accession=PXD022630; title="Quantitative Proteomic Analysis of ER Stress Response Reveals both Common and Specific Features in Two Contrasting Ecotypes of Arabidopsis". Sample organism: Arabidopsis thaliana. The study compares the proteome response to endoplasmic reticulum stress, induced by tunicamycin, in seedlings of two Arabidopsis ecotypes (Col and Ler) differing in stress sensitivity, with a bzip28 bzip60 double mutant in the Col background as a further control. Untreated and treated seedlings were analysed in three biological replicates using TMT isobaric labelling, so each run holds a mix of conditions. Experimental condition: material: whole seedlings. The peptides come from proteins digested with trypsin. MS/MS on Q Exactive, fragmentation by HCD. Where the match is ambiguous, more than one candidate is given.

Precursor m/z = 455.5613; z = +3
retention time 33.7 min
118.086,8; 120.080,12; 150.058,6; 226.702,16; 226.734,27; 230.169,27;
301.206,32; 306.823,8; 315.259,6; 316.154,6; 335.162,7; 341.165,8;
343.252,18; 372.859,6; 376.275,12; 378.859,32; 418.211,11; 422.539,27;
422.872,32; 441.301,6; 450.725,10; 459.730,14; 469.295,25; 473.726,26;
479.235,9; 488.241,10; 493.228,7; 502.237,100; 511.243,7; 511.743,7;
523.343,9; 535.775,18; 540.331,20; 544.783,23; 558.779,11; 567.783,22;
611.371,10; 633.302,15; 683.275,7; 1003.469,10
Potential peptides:
1. (+229.16)-APAAAAPEGLMV, carrying a calcium ion in place of two protons (+37.947 Da) at an undetermined site | strong, 90%
Peaks accounted for:
| m/z | ion |
|---|---|
| 118.086 | y(1) |
| 683.275 | y(6) |
| 301.206 | b(1) |
| 469.295 | b(3) |
| 540.331 | b(4) |
| 611.371 | b(5) |
| 1003.469 | b(9) |
| 441.301 | a(3) |
| 230.169 | intact tag |